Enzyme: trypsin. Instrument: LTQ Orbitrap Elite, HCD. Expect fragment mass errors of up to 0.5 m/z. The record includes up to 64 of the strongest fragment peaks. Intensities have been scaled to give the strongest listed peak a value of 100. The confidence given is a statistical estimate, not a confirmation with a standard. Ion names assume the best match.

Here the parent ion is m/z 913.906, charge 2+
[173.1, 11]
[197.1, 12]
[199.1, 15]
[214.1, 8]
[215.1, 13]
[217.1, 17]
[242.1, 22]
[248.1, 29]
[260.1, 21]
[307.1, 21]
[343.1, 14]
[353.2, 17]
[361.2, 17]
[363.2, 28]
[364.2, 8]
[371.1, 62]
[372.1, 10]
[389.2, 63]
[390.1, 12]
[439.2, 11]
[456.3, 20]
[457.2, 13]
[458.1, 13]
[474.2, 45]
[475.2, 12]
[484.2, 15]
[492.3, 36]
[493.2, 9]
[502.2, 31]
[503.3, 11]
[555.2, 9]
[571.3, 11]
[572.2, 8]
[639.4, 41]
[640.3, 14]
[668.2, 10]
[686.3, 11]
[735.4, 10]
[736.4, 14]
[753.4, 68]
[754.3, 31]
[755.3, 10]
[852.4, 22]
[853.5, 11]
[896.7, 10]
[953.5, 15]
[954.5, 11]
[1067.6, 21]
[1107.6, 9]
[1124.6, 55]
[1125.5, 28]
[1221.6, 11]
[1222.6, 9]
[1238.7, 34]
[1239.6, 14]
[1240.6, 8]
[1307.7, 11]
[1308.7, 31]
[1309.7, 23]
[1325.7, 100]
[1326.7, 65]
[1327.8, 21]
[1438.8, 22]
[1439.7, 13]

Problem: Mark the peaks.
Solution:
248.1 y2 +TK
363.2 y3 +D
492.3 y4 +E
639.4 y5 +F
753.4 y6 +N
852.4 y7 +V
953.5 y8 +T
1067.6 y9 +N
1124.6 y10 +G
1238.7 y11 +N
1325.7 y12 +S
1438.8 y13 +I
173.1 b2 +DG
260.1 b3 +S
389.2 b4 +E
502.2 b5 +I
735.4 y6-H2O
736.4 y6-NH3
242.1 b3-H2O
371.1 b4-H2O
484.2 b5-H2O
571.3 b6-H2O
686.3 b7-NH3
361.2 a4
474.2 a5 or y4-H2O
364.2 y3 M+1
372.1 b4-H2O M+1
390.1 b4 M+1
493.2 y4 M+1
503.3 b5 M+1
640.3 y5 M+1
754.3 y6 M+1
853.5 y7 M+1
954.5 y8 M+1
1125.5 y10 M+1
1239.6 y11 M+1
1326.7 y12 M+1
1439.7 y13 M+1

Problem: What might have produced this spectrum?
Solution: DGSEISNGNTVNFEDTK, probability 99%

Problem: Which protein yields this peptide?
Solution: Na-Ca exchanger/integrin-beta4 (Ccel_2489, B8I652, Ruminiclostridium cellulolyticum), residues 1120 to 1136.

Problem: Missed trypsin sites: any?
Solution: Missed sites: 0.

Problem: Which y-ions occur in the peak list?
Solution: y2, y3, y4, y5, y6, y7, y8, y9, y10, y11, y12 and y13.